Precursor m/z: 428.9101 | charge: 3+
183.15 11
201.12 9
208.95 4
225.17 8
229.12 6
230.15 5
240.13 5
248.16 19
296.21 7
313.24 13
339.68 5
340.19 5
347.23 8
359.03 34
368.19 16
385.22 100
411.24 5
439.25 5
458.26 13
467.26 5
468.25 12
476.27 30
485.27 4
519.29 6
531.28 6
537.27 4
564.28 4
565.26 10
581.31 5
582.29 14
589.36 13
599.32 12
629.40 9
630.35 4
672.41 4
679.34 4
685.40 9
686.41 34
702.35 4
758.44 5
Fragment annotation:
* 248.16 = y2
* 347.23 = y3
* 476.27 = y4
* 589.36 = y5
* 686.41 = y6
* 485.27 = b4
* 599.32 = b5
* 230.15 = y2-H2O
* 458.26 = y4-H2O
* 240.13 = b2-NH3
* 467.26 = b4-H2O
* 468.25 = b4-NH3
* 581.31 = b5-H2O
* 582.29 = b5-NH3
* 679.34 = b6-NH3
* 339.68 = b6-H2O++
* 201.12 = internal VT
* 229.12 = internal LD
* 340.19 = internal PIE
* 439.25 = internal PIEV
Sequence: QKLDNPIEVTK
Reliability: confident
Molecular formula: C56H97N15O19; Mass error: -0.0 ppm; Bonds covered: 6 of 10; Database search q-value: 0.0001; From protein: Glycine--tRNA ligase 1, mitochondrial (GRS1, P38088); Protein positions: 437-447; Species: Saccharomyces cerevisiae; Precursor neutral mass: 1283.708 Da; Order not shown by the fragments: Q1-D4, T10-K11

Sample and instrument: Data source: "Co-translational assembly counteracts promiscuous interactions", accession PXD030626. In terms of species, the sample is from Saccharomyces cerevisiae. Peptides were generated by digestion with trypsin. Instrument: Orbitrap Fusion Lumos. The peak lists were processed by MaxQuant, which moves fragments of known charge to their 1+ m/z.